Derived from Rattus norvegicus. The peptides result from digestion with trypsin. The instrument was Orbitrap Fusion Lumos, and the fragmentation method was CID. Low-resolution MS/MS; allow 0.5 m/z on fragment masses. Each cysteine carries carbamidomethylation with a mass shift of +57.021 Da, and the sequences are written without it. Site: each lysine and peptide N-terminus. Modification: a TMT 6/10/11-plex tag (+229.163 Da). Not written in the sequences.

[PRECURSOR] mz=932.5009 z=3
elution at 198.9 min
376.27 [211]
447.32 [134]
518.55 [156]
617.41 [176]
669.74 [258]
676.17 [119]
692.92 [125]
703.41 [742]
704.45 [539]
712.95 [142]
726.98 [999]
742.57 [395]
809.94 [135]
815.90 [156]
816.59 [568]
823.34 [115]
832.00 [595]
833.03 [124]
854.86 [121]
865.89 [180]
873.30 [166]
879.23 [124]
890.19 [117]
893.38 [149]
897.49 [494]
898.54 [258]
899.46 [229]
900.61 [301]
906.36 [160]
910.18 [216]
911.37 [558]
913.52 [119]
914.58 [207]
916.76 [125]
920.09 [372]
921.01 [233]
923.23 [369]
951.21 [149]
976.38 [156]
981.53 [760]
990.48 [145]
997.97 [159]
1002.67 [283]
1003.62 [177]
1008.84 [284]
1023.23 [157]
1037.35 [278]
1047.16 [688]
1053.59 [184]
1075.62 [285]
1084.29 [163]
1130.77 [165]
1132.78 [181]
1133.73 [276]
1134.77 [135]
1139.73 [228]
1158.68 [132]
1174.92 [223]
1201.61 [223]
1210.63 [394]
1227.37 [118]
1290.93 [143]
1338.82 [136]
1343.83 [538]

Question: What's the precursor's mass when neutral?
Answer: Multiplying (m/z − 1.00728) by 3 gives a neutral mass of 2794.481 Da.

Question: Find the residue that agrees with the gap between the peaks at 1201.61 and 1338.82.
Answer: Spacing 137.21 -> histidine (H), residue mass 137.06.

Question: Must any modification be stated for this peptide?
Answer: No, none to report.

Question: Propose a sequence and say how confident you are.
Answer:
#1 LGAELCQEAHNPIMSVLGQAAK: high

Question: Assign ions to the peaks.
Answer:
m/z 726.98: b11++
m/z 981.53: b16-H2O++
m/z 703.41: y5
m/z 1047.16: b17++
m/z 832.00: b13++
m/z 816.59: y6
m/z 1343.83: y11
m/z 897.49: b14++
m/z 1210.63: b21++
m/z 1075.62: b18++
m/z 1002.67: y8
m/z 1133.73: y9
m/z 1139.73: b19++
m/z 1201.61: b9
m/z 376.27: y1
m/z 1003.62: y8 isotope
m/z 1130.77: b19-H2O++ or b8
m/z 990.48: b16++
m/z 1338.82: b10
m/z 1134.77: y9 isotope
m/z 447.32: y2
m/z 1227.37: y21++

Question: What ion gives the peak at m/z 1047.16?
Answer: Peak at m/z 1047.16, assigned b17++: the first 17 residues (LGAELCQEAHNPIMSVL), charge 2+.

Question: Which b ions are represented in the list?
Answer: b9, b10, b11, b13, b14, b16, b17, b18, b19 and b21.